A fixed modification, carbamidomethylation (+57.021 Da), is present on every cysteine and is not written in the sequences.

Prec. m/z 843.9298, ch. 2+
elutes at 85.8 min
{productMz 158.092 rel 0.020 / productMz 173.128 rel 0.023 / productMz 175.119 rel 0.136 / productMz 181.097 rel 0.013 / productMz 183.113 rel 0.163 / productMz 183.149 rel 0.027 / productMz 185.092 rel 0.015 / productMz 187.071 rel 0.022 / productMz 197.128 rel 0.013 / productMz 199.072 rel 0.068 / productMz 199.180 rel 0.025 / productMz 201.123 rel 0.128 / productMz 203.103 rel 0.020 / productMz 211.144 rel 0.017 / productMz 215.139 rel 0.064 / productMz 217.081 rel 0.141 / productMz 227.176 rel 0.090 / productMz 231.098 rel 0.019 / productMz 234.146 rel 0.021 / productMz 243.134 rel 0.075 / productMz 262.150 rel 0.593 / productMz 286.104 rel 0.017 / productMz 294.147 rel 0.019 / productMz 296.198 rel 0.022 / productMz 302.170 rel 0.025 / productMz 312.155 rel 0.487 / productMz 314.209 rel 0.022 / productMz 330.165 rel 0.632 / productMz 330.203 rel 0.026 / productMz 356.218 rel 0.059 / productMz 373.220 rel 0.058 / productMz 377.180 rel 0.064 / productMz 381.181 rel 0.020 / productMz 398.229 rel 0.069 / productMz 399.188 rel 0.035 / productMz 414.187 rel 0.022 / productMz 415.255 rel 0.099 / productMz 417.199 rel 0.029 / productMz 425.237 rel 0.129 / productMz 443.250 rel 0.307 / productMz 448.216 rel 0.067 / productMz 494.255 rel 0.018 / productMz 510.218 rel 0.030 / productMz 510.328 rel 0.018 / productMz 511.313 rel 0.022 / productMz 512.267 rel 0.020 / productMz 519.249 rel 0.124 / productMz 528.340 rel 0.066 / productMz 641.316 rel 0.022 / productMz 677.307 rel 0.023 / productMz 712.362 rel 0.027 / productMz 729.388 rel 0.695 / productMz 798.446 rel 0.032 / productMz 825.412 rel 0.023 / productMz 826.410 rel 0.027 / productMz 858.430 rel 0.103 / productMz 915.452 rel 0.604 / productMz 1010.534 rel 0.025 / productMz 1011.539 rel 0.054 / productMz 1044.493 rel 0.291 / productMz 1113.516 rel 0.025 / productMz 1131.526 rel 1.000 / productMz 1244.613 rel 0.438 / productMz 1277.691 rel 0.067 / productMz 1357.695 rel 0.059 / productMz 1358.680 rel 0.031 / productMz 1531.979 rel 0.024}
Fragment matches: 158.092 is y1-NH3, 173.128 is a2, 175.119 is y1, 183.113 is b2-H2O, 183.149 is int. PI-CO, 187.071 is int. EG, 199.072 is int. SE-H2O, 199.180 is int. LL-CO, 201.123 is b2, 211.144 is int. PI, 215.139 is int. EL-CO, 217.081 is int. SE, 227.176 is int. LL, 243.134 is int. EL, 262.150 is y2, 296.198 is int. LLS-H2O, 302.170 is a3, 312.155 is b3-H2O, 314.209 is int. LLS, 330.165 is b3, 356.218 is int. ELL, 377.180 is y3, 415.255 is a4, 425.237 is b4-H2O, 443.250 is b4, 448.216 is y4, 519.249 is y5, 712.362 is y7-NH3, 729.388 is y7, 858.430 is y8, 915.452 is y9, 1044.493 is y10, 1113.516 is y11-H2O, 1131.526 is y11, 1244.613 is y12, 1357.695 is y13
Call: LSELLSEGEPIAADSR [firm, 99%]
Formula: C71H119N19O28 | Share of listed intensity explained: 88% | Bonds covered: 13 of 15 | Protein: Isethionate dissimilation regulator (iseR, Q5LQX7) | Residues whose order the peaks leave open: L1-S2, P10-I11

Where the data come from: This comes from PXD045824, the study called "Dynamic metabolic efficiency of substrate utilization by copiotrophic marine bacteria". Species in the dataset: Alteromonas macleodii and Ruegeria pomeroyi DSS-3. Proteins were subjected to digestion with trypsin. Instrument = Orbitrap Fusion.